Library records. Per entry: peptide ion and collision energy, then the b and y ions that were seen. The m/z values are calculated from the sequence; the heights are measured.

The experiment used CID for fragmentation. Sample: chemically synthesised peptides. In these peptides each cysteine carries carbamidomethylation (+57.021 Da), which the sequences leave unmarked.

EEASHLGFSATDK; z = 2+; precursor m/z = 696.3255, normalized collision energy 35
259.092 3 b2
262.140 6 y2
330.130 1 b3
334.666 1 y6++
363.177 15 y7++
363.187 15 y3
417.162 3 b4
434.225 9 y4
436.201 1 b8++
479.717 1 b9++
488.248 15 y9++
515.235 3 b10++
521.257 21 y5
531.764 15 y10++
554.221 12 b5
567.283 31 y11++
623.273 7 b12++
631.804 20 y12++
667.305 36 b6
668.325 29 y6
724.326 7 b7
725.346 100 y7
838.430 40 y8
871.394 15 b8
958.427 4 b9
975.489 21 y9
1029.464 7 b10
1062.521 17 y10
1130.511 7 b11
1133.559 11 y11
1245.538 12 b12
1262.601 1 y12

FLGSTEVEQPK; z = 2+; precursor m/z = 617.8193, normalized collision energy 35
244.166 10 y2
261.160 17 b2
318.181 7 b3
365.193 1 y6++
372.224 7 y3
405.213 4 b4
459.232 1 y8++
487.743 3 y9++
501.267 15 y4
506.261 2 b5
544.285 7 y10++
600.335 37 y5
635.304 2 b6
729.378 17 y6
734.372 5 b7
830.425 25 y7
863.415 8 b8
917.457 11 y8
974.479 100 y9
991.473 14 b9
1087.563 3 y10
1088.526 2 b10

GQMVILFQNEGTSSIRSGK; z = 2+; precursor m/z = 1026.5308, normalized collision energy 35
291.166 1 y3
317.128 13 b3
416.196 15 b4
447.267 20 y4
511.267 6 y10++
529.280 20 b5
560.352 10 y5
568.289 5 y11++
632.318 10 y12++
642.364 13 b6
647.383 16 y6
705.852 16 y13++
734.416 29 y7
762.394 24 y14++
789.433 21 b7
835.463 15 y8
868.471 16 y16++
881.451 8 b16++
892.485 57 y9
917.491 14 b8
933.991 37 y17++
953.478 26 b18++
998.020 33 y18++
1021.527 1 y10
1031.534 2 b9
1135.570 66 y11
1160.577 14 b10
1217.598 2 b11
1263.629 50 y12
1318.646 4 b12
1405.678 4 b13
1410.697 100 y13
1492.710 4 b14
1523.781 71 y14
1605.794 6 b15
1636.865 21 y15
1735.934 3 y16
1761.895 7 b16
1848.927 2 b17
1866.974 3 y17
1905.949 2 b18
1995.033 1 y18

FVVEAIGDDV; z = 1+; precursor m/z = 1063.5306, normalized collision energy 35
346.213 3 b3
348.140 1 y3
405.162 3 y4
475.255 5 b4
518.246 22 y5
546.292 27 b5
589.283 20 y6
659.376 58 b6
716.398 16 b7
718.325 24 y7
817.394 19 y8
831.425 44 b8
916.462 1 y9
946.452 100 b9

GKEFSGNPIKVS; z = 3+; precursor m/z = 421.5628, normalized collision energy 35
158.087 1 b3++
167.110 1 y3++
186.124 2 b2
205.118 1 y2
272.179 100 y5++
275.137 1 b5++
303.648 1 b6++
315.166 1 b3
329.200 14 y6++
333.213 3 y3
357.711 3 y7++
360.669 28 b7++
401.227 7 y8++
409.196 1 b8++
446.297 6 y4
462.235 4 b4
465.738 1 b9++
474.761 2 y9++
539.282 3 y10++
543.350 70 y5
549.267 3 b5
579.319 3 b11++
603.330 4 y11++
606.288 5 b6
657.393 1 y6
714.414 1 y7
720.331 15 b7
801.446 1 y8
817.384 1 b8
930.468 1 b9

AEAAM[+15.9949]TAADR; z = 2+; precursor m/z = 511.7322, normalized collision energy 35
175.119 4 y1
201.087 35 b2
272.124 31 b3
290.146 19 y2
340.655 15 y6++
343.161 28 b4
361.183 34 y3
376.174 9 y7++
411.692 80 y8++
432.220 58 y4
476.214 20 y9++
490.197 33 b5
533.268 55 y5
591.244 11 b6
662.281 15 b7
680.303 91 y6
733.319 8 b8
751.340 56 y7
822.377 100 y8
848.345 8 b9

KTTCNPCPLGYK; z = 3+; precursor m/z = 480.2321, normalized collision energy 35
147.113 5 y1
166.102 1 b3++
184.102 5 y3++
230.150 4 b2
246.118 2 b4++
289.171 12 y5++
303.139 5 b5++
310.176 5 y2
331.198 2 b3
351.666 12 b6++
367.198 11 y3
369.186 3 y6++
417.713 100 y7++
431.681 67 b7++
474.734 39 y8++
480.207 1 b8++
480.282 1 y4
491.228 4 b4
536.749 7 b9++
554.749 2 y9++
565.260 2 b10++
577.334 94 y5
605.271 53 b5
605.273 53 y10++
646.792 7 b11++
655.797 7 y11++
702.324 2 b6
737.365 3 y6
834.418 9 y7
862.355 4 b7
1072.491 1 b9
1108.491 1 y9

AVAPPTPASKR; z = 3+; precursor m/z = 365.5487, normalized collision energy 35
171.113 19 b2
175.119 1 y1
231.145 1 y4++
242.150 8 b3
279.672 1 y5++
303.214 1 y2
330.195 1 y6++
339.203 1 b4
378.722 2 y7++
390.246 1 y3
427.248 27 y8++
436.255 1 b5
461.283 1 y4
462.767 100 y9++
512.301 1 y10++
537.303 1 b6
558.336 1 y5
659.383 1 y6
756.436 1 y7